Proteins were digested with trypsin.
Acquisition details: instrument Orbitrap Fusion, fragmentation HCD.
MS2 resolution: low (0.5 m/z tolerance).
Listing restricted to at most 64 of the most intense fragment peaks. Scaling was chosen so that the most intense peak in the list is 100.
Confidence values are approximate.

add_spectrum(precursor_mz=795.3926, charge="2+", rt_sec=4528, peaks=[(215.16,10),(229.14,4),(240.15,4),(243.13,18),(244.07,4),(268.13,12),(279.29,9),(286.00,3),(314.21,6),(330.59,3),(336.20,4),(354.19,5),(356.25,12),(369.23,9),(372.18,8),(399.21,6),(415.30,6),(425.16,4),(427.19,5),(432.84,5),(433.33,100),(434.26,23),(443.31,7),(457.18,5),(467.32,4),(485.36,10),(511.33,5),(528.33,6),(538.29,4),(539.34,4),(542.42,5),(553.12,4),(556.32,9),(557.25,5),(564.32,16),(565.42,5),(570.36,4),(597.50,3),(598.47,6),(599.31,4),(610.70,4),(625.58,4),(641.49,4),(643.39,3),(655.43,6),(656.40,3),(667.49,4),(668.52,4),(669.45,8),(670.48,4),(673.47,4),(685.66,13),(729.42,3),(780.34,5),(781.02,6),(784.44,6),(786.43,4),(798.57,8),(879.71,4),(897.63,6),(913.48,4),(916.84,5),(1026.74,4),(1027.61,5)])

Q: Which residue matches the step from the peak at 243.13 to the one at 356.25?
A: gap=113.12; residue=leucine or isoleucine (L/I); residue mass=113.08

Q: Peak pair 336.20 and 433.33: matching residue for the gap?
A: Gap 97.13: proline (P), residue mass 97.05.

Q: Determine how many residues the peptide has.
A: The peptide has 14 residues.

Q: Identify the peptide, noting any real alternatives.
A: LELELAEVEMPGLM[Oxidation]
Certainty: near certain
Close rivals: none

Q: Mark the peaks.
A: y2 +LM[Oxidation] 279.29; y3 +G 336.20; y4 +P 433.33; y5 +M 564.32; b2 +LE 243.13; b3 +L 356.25; b4 +E 485.36; b5 +L 598.47; b6 +A 669.45; b7 +E 798.57; b8 +V 897.63; b9 +E 1026.74; y4-H2O 415.30; b4-H2O 467.32; a2 215.16; a5 570.36; a6 641.49; y4 M+1 434.26; y5 M+1 565.42; b6 M+1 670.48

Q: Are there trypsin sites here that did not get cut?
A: No site was missed.